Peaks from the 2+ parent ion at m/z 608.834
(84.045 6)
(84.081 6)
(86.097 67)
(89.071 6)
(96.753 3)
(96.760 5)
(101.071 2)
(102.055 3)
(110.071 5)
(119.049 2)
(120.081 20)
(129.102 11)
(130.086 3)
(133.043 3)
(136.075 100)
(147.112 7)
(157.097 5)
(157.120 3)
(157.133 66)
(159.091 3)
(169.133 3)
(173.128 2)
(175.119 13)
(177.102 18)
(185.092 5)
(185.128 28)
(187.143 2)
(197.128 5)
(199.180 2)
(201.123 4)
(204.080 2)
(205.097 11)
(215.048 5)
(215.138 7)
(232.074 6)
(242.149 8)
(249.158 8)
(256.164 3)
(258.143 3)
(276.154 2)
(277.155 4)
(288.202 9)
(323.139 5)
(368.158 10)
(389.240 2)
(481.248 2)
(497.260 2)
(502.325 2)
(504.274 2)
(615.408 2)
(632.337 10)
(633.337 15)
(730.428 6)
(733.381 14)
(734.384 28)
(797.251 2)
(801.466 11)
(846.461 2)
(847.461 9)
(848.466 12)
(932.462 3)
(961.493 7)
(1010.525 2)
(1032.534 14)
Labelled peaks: 84.045 = Imm-E-H2O, 84.081 = Imm-K-NH3, 86.097 = Imm-L/I, 102.055 = Imm-E, 129.102 = y1-H2O, 130.086 = y1-NH3, 133.043 = Imm-C(cam), 147.112 = y1, 157.133 = a2, 185.128 = b2, 256.164 = b3, 258.143 = y2-H2O, 276.154 = y2, 389.240 = y3, 481.248 = y8^2, 502.325 = y4, 615.408 = y5, 730.428 = y6, 801.466 = y7, 961.493 = y8, 1032.534 = y9
ID: AIAC[+57.0215]ADLLIEK (confident)
Modifications: carbamidomethylation on C4
Monoisotopic mass: 1215.6533 Da
Matched intensity: 40%
Cleavages seen: 9 of 10
Measured neutral mass: 1215.653 Da
Stretches of unproven order: A1-I2
Probably mixed in: GFYLTGASELR [z=2] - 175.119 = y1, 205.097 = b2, 288.202 = y2, 368.158 = b3, 504.274 = y4, 632.337 = y6, 733.381 = y7, 846.461 = y8

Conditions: Biological source: Trichoplax sp. H2. Sample details: material: whole animals. Proteins were subjected to digestion with trypsin. The instrument in this experiment was Q Exactive; ions were fragmented by HCD.